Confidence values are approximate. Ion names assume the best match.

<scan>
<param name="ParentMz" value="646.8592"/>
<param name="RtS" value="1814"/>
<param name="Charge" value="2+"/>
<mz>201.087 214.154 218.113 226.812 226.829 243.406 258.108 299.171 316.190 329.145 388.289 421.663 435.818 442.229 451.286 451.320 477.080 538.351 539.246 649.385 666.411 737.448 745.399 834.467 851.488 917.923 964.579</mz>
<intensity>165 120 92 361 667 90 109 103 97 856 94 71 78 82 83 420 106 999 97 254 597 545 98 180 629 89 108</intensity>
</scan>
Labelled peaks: {"451.320": "y1", "538.351": "y2", "666.411": "y3", "737.448": "y4", "851.488": "y5", "964.579": "y6", "201.087": "b2", "329.145": "b3", "442.229": "b4", "649.385": "y3-NH3", "834.467": "y5-NH3", "539.246": "b5-NH3", "258.108": "int EQ", "299.171": "int INA"}
Peptide matches:
1) AEQINAQSK(tmtpro) (confidence 99%)
PTMs: a TMTpro tag on K9
Monoisotopic mass: 1291.7057 Da
Error: -1.4 ppm
Share of listed intensity explained: 72%
Cleavages seen: 7 of 8
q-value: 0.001
Protein: Uncharacterized protein (Bd2030, Q6MLI0)
Residues: 86-94
Taxon: Bdellovibrio bacteriovorus

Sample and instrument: Proteolytic enzyme: trypsin. Instrument = Orbitrap Fusion Lumos.